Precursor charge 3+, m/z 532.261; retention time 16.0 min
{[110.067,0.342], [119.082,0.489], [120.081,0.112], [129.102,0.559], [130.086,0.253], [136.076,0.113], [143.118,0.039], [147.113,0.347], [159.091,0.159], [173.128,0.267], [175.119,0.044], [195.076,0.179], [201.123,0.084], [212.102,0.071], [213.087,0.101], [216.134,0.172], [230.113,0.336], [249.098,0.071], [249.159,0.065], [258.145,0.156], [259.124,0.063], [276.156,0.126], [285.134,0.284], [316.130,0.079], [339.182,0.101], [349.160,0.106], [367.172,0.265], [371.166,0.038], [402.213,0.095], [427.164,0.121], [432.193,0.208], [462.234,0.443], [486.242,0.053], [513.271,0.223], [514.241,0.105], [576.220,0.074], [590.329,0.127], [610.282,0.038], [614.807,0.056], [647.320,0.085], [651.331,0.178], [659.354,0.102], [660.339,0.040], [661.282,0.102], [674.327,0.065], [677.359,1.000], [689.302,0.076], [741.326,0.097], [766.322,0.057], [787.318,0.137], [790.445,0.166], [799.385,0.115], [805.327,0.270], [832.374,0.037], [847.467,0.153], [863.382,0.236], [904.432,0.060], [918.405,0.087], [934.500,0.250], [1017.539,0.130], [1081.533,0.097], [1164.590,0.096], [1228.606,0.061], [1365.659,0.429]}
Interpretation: TQHFM[Oxidation]SGISKWEK
ID confidence: very high
Elemental formula: C71H107N19O21S | Monoisotopic mass: 1593.7610 Da | Cleavages seen: 11 of 12 | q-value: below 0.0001
Explained peaks:
{[110.067,0.342] (unknown), [119.082,0.489] (unknown), [120.081,0.112] (imm(F)), [129.102,0.559] (y1-H2O), [130.086,0.253] (y1-NH3), [136.076,0.113] (unknown), [143.118,0.039] (unknown), [147.113,0.347] (y1), [159.091,0.159] (imm(W)), [173.128,0.267] (IS-CO internal), [175.119,0.044] (unknown), [195.076,0.179] (unknown), [201.123,0.084] (IS internal), [212.102,0.071] (b2-H2O), [213.087,0.101] (b2-NH3), [216.134,0.172] (SK internal), [230.113,0.336] (b2), [249.098,0.071] (unknown), [249.159,0.065] (unknown), [258.145,0.156] (y2-H2O), [259.124,0.063] (unknown), [276.156,0.126] (y2), [285.134,0.284] (HF internal), [316.130,0.079] (WE internal), [339.182,0.101] (y5++), [349.160,0.106] (b3-H2O), [367.172,0.265] (b3), [371.166,0.038] (unknown), [402.213,0.095] (SKW internal), [427.164,0.121] (unknown), [432.193,0.208] (unknown), [462.234,0.443] (y3), [486.242,0.053] (a4), [513.271,0.223] (unknown), [514.241,0.105] (b4), [576.220,0.074] (unknown), [590.329,0.127] (y4), [610.282,0.038] (unknown), [614.807,0.056] (y10++), [647.320,0.085] (unknown), [651.331,0.178] (unknown), [659.354,0.102] (y5-H2O), [660.339,0.040] (y5-NH3), [661.282,0.102] (b5), [674.327,0.065] (y11-H2O++), [677.359,1.000] (y5), [689.302,0.076] (unknown), [741.326,0.097] (unknown), [766.322,0.057] (unknown), [787.318,0.137] (b7-H2O), [790.445,0.166] (y6), [799.385,0.115] (unknown), [805.327,0.270] (b7), [832.374,0.037] (unknown), [847.467,0.153] (y7), [863.382,0.236] (unknown), [904.432,0.060] (unknown), [918.405,0.087] (b8), [934.500,0.250] (y8), [1017.539,0.130] (y9-CH4SO), [1081.533,0.097] (y9), [1164.590,0.096] (unknown), [1228.606,0.061] (y10), [1365.659,0.429] (y11)}

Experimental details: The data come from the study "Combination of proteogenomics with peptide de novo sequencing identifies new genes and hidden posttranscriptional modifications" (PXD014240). The sample comes from Sordaria macrospora. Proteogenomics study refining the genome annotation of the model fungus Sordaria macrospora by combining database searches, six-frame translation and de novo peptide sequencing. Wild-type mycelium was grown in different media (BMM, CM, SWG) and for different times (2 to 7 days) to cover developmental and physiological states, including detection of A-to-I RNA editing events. Sample conditions: strain: R19027 (wild type); genotype: wild type; genome: PRJNA391581; material: mycelium; time: 7 days; medium: BMM liquid medium; method: trypsin digestion, pH 8. Protease for the digest: trypsin.